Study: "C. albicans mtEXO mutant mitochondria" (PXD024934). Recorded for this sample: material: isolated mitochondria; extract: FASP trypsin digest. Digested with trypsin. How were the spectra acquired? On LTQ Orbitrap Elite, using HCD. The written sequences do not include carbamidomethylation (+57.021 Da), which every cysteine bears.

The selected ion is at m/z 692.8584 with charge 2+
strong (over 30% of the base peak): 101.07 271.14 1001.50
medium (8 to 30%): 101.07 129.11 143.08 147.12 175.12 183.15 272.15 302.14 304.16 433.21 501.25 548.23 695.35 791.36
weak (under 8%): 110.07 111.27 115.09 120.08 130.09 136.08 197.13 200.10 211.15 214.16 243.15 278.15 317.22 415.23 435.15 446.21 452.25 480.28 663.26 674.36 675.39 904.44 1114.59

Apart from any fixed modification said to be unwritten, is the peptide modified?
Negative.

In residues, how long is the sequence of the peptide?
It has 12 residues.

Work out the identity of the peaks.
mz,ion
304.16,y2
433.21,y3
548.23,y4
663.26,y5
791.36,y6
904.44,y7
1001.50,y8
501.25,y8++
1114.59,y9
143.08,b2
271.14,b3
200.10,internal AQ

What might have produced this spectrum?
AAQIPIKDDEER, secure

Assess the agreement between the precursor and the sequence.
The expected m/z is 692.8570, making the error +2.0 ppm.

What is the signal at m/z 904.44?
m/z: 904.44 | Ion: y7 | Description: the last 7 residues (IKDDEER), charge 1+

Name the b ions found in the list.
b2 and b3.

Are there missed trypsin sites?
The sequence shows 1: after K7.